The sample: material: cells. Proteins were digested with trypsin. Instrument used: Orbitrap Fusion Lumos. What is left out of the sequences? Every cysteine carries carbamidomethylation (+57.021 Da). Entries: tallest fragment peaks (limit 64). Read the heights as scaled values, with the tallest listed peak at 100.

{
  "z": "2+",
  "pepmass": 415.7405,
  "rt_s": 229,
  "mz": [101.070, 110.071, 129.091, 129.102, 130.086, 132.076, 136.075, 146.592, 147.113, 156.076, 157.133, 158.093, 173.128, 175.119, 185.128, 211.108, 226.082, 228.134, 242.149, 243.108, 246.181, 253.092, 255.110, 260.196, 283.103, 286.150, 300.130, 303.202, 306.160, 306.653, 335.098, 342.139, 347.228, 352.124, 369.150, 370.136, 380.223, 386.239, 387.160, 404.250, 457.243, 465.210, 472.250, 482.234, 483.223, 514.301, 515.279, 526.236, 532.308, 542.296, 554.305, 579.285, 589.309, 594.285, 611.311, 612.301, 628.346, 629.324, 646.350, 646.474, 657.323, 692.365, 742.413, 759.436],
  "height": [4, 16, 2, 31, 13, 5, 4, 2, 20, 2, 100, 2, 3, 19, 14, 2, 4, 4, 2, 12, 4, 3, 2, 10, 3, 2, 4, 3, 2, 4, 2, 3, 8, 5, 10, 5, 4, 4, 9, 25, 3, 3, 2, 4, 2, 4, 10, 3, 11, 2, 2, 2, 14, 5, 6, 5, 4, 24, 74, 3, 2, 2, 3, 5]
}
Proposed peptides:
1. ALNQGSLK (confident)
Chemical formula: C35H63N11O12
Order not fixed by the main ion series: none
Annotated peaks: 157.133 a2; 646.350 y6; 129.102 y1-H2O; 404.250 y4; 629.324 y6-NH3; 147.113 y1; 185.128 b2; 130.086 y1-NH3; 243.108 int(NQ); 532.308 y5; 515.279 y5-NH3; 260.196 y2; 387.160 int(NQGS); 347.228 y3; 759.436 y7; 300.130 int(NQG); 380.223 y7++; 514.301 y5-H2O; 228.134 int(LN); 628.346 y6-H2O; 101.070 immonium Q; 386.239 y4-H2O; 742.413 y7-NH3